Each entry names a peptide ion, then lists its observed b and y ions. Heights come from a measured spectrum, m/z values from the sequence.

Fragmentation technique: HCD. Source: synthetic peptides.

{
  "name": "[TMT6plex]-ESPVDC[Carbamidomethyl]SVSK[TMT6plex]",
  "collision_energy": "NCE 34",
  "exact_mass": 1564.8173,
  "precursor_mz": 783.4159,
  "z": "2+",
  "peaks": [[359.213, 0.68, "b1"], [376.276, 0.36, "y1"], [446.245, 0.72, "b2"], [463.308, 0.55, "y2"], [560.797, 0.06, "y8++"], [562.376, 0.14, "y3"], [604.313, 0.04, "y9++"], [642.366, 0.18, "b4"], [649.408, 0.19, "y4"], [757.393, 1.00, "b5"], [809.439, 0.85, "y5"], [917.424, 0.12, "b6"], [924.466, 0.32, "y6"], [1004.456, 0.17, "b7"], [1023.534, 0.14, "y7"], [1103.524, 0.16, "b8"], [1120.587, 0.54, "y8"], [1190.556, 0.10, "b9"], [1207.619, 0.33, "y9"]]
}

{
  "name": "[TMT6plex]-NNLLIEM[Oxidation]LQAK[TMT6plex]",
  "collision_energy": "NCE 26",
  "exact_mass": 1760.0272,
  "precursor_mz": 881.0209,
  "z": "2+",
  "peaks": [[344.213, 0.25, "b1"], [376.276, 0.50, "y1"], [447.313, 0.50, "y2"], [458.256, 0.25, "b2"], [571.340, 0.50, "b3"], [575.371, 0.25, "y3"], [684.424, 1.00, "b4"], [797.508, 0.75, "b5"], [835.491, 0.25, "y5"], [926.551, 0.50, "b6"], [964.534, 0.50, "y6"], [1077.618, 0.50, "y7"], [1190.702, 0.25, "y8"]]
}

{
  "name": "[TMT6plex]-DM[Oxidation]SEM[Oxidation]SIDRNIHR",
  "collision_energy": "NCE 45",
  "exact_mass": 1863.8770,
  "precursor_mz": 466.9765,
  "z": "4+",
  "peaks": [[175.119, 0.57, "y1"], [312.178, 0.13, "y2"], [345.197, 1.00, "b1"], [348.207, 0.19, "y5++"], [405.720, 0.08, "y6++"], [425.262, 0.06, "y3"], [462.262, 0.09, "y7++"], [492.233, 0.23, "b2"], [505.778, 0.13, "y8++"], [539.305, 0.11, "y4"], [579.265, 0.12, "b3"], [708.307, 0.04, "b4"]]
}

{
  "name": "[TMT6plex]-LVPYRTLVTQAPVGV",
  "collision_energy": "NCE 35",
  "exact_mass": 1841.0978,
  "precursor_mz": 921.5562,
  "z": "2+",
  "peaks": [[118.086, 0.01, "y1"], [175.108, 0.04, "y2"], [274.176, 0.10, "y3"], [343.254, 0.73, "b1"], [371.229, 0.61, "y4"], [442.266, 0.13, "y5"], [442.323, 0.59, "b2"], [536.839, 0.05, "b7++"], [586.374, 0.08, "b8++"], [636.898, 0.14, "b9++"], [700.927, 0.89, "b10++"], [702.439, 0.04, "b4"], [736.445, 1.00, "b11++"], [784.972, 0.33, "b12++"], [834.506, 0.29, "b13++"], [858.540, 0.02, "b5"], [863.017, 0.15, "b14++"], [1072.672, 0.04, "b7"], [1171.740, 0.08, "b8"], [1272.788, 0.08, "b9"], [1400.790, 0.53, "y13"], [1471.883, 0.26, "b11"], [1499.858, 0.12, "y14"]]
}

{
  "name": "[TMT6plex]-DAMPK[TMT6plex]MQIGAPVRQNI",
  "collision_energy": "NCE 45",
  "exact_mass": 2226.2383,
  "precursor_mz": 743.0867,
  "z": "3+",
  "peaks": [[132.102, 0.04, "y1"], [345.197, 1.00, "b1"], [416.234, 0.79, "b2"], [501.296, 0.28, "b5++"], [530.305, 0.05, "y4"], [547.275, 0.49, "b3"], [566.817, 0.17, "b6++"], [629.373, 0.02, "y5"], [630.846, 0.31, "b7++"], [644.328, 0.03, "b4"], [687.388, 0.10, "b8++"], [715.899, 0.19, "b9++"], [726.426, 0.10, "y6"], [751.417, 0.10, "b10++"], [797.463, 0.03, "y7"], [840.993, 0.06, "y13++"], [854.484, 0.20, "y8"], [967.568, 0.05, "y9"], [1095.627, 0.05, "y10"], [1226.667, 0.06, "y11"]]
}

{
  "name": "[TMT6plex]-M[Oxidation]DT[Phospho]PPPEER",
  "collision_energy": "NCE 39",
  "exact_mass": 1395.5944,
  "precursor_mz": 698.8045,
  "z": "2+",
  "peaks": [[175.119, 0.21, "y1"], [304.162, 0.28, "y2"], [377.206, 0.04, "b1"], [453.192, 0.02, "y7++"], [492.233, 0.06, "b2"], [530.257, 0.06, "y4"], [627.310, 0.40, "y5"], [673.247, 0.01, "b3"], [724.362, 1.00, "y6"]]
}

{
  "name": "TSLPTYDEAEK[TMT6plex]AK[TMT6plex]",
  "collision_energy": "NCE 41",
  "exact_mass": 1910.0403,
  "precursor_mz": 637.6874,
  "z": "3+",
  "peaks": [[189.087, 0.39, "b2"], [376.276, 0.71, "y1"], [402.789, 0.43, "y3++"], [447.313, 0.44, "y2"], [467.310, 0.21, "y4++"], [502.829, 0.70, "y5++"], [567.350, 1.00, "y6++"], [624.864, 0.79, "y7++"], [706.395, 0.88, "y8++"], [756.919, 0.90, "y9++"], [804.571, 0.08, "y3"], [805.445, 0.67, "y10++"], [933.613, 0.09, "y4"], [1004.650, 0.08, "y5"], [1248.720, 0.03, "y7"], [1411.783, 0.04, "y8"]]
}

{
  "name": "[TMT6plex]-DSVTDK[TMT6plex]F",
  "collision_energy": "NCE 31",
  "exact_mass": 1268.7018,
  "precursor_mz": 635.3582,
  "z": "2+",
  "peaks": [[166.086, 0.04, "y1"], [345.197, 0.32, "b1"], [432.229, 0.18, "b2"], [523.344, 1.00, "y2"], [531.298, 0.23, "b3"], [552.819, 0.20, "b6++"], [632.345, 0.11, "b4"], [638.371, 0.12, "y3"], [739.419, 0.29, "y4"], [747.372, 1.00, "b5"], [838.487, 0.10, "y5"], [925.519, 0.32, "y6"]]
}